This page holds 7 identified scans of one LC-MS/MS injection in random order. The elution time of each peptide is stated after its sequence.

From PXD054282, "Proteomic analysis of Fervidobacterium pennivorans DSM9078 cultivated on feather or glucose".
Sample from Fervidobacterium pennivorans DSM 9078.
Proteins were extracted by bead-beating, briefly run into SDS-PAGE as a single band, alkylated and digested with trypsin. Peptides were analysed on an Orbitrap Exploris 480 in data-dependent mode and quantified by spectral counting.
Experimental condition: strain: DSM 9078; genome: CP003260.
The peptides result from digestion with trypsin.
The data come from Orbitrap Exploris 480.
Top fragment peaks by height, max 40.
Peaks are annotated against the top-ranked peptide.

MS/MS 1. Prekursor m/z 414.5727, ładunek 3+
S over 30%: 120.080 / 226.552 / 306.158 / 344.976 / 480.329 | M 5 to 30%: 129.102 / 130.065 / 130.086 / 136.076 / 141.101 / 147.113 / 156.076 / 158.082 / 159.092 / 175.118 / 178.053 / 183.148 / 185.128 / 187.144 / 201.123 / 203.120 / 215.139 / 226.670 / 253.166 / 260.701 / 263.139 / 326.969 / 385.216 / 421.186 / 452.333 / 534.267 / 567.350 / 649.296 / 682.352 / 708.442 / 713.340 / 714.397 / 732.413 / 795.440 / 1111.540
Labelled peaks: y2+ 306.158, b4+ 480.329, b6+ 708.442, y5+ 649.296, y3+ 421.186, y1+ 175.118, b2-NH3+ 253.166, a4+ 452.333, y4+ 534.267
Suggested sequence: LRPILDLDMR
Certainty: near certain
RT (min): 66.7

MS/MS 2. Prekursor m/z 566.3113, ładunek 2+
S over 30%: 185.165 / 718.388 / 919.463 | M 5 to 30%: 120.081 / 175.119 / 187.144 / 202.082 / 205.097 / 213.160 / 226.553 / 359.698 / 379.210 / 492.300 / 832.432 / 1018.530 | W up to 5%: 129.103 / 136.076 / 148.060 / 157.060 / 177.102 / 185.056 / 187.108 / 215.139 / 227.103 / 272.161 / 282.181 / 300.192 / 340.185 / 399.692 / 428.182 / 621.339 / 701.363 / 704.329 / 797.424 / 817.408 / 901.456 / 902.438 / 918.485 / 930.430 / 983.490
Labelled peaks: y8+ 919.463, a2+ 185.165, y6+ 718.388, b2+ 213.160, y6++ 359.698, y9+ 1018.530, immonium F 120.081, y7+ 832.432, y3+ 379.210, y1+ 175.119, internal GF 205.097, internal SN 202.082, internal GF-CO 177.102, internal PQ(deam) 227.103, y5+ 621.339, b3+ 300.192, y8-NH3+ 902.438, y6-NH3+ 701.363, y8-H2O+ 901.456, b3-H2O+ 282.181, internal VS 187.108, internal PQ(deam)L 340.185
Suggested sequence: IVSNPQ(deam)LGFR
Certainty: near certain
RT (min): 52.1

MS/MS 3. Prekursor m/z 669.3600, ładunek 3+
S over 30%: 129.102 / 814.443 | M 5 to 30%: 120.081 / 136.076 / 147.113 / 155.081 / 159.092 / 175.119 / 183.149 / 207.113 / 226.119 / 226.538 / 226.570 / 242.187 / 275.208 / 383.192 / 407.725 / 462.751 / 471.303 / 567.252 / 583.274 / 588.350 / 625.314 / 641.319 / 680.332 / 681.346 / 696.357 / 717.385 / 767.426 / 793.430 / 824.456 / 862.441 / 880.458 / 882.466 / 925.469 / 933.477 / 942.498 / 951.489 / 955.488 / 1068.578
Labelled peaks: y7+ 814.443, b9-H2O+ 933.477, b5+ 567.252, b6+ 680.332, b7+ 793.430, y8+ 942.498, b9+ 951.489, y5+ 588.350, y8-NH3+ 925.469, b8-H2O+ 862.441, y1+ 175.119, y7++ 407.725, b8+ 880.458, y6+ 717.385, internal QP 226.119, y8-H2O++ 462.751
Suggested sequence: DSNHIILSAIQPETIAQR
Certainty: near certain
RT (min): 71.7

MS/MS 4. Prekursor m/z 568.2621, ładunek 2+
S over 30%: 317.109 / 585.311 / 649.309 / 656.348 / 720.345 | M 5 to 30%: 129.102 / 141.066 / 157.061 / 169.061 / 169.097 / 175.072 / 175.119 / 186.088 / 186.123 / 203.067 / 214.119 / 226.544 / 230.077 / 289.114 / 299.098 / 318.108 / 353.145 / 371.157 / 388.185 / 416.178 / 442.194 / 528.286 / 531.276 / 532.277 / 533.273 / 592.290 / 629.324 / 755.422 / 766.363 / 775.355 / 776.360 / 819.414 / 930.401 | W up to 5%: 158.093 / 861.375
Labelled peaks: y8-CH4SO+ 656.348, y8+ 720.345, y7-CH4SO+ 585.311, y7+ 649.309, b3+ 317.109, internal NV-CO 186.123, b2+ 203.067, y1+ 175.119, a4+ 388.185, b4+ 416.178, internal AGG 186.088, y6+ 592.290, internal NV 214.119, a2+ 175.072, y6-CH4SO+ 528.286, y9+ 819.414, b3-H2O+ 299.098, internal DN 230.077, a3+ 289.114, y1-NH3+ 158.093
Suggested sequence: SDNVAGGAM(ox)AAR
Certainty: near certain
RT (min): 14.4

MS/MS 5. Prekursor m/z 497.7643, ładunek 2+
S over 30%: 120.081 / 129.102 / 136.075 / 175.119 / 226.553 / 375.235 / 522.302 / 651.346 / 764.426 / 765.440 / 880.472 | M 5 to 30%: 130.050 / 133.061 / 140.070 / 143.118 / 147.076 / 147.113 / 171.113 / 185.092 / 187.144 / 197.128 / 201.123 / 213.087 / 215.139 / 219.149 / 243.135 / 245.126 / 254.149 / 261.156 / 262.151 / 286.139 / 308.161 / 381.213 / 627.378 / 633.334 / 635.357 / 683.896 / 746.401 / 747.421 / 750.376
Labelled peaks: immonium F 120.081, y4+ 522.302, y5+ 651.346, y6+ 764.426, y1+ 175.119, y3+ 375.235, y2+ 262.151, b2-H2O+ 213.087, y2-NH3+ 245.126, y5-H2O+ 633.334
Suggested sequence: ETLEFISR
Certainty: near certain
RT (min): 55.9

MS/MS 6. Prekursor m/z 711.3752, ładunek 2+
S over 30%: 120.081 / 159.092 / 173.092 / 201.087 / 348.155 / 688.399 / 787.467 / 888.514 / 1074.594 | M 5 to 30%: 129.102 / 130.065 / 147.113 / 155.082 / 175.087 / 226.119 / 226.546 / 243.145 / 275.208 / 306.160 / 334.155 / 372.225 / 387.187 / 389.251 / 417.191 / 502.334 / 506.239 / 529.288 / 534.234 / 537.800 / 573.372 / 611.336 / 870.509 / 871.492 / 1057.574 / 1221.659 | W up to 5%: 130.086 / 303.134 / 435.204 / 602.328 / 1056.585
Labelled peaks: y8+ 888.514, immonium F 120.081, b2+ 201.087, immonium W 159.092, y9+ 1074.594, y7+ 787.467, a2+ 173.092, y6+ 688.399, b3+ 348.155, internal FW-CO 306.160, y3+ 389.251, y5+ 573.372, internal FW 334.155, y1-H2O+ 129.102, internal NK 243.145, y10+ 1221.659, y2+ 275.208, y10++ 611.336, y9++ 537.800, y4+ 502.334, y8-NH3+ 871.492, internal TVDA 387.187, b4+ 534.234, y1+ 147.113, y9-NH3+ 1057.574, y9-NH3++ 529.288, internal FWT-H2O 417.191, y3-NH3+ 372.225, a4+ 506.239, y8-H2O+ 870.509, internal FWT 435.204, y9-H2O+ 1056.585, y1-NH3+ 130.086, y10-H2O++ 602.328
Suggested sequence: AEFWTVDAINKK
Certainty: near certain
RT (min): 71.8

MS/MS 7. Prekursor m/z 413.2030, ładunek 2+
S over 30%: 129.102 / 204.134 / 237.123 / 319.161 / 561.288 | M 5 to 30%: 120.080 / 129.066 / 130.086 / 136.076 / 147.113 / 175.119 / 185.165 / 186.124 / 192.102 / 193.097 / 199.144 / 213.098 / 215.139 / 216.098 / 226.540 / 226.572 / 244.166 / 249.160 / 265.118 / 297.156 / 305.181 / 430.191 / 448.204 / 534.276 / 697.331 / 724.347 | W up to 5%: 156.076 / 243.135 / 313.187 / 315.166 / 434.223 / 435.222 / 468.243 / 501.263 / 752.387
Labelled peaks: a2+ 237.123, y5+ 561.288, y1-H2O+ 129.102, y2+ 204.134, y3+ 319.161, immonium Y 136.076, y4+ 448.204, b2+ 265.118, y1+ 147.113, y4-H2O+ 430.191, internal IE-CO 215.139, y1-NH3+ 130.086, y6+ 724.347, y2-H2O+ 186.124, internal IE 243.135
Suggested sequence: TYIEDGK
Certainty: near certain
RT (min): 18.5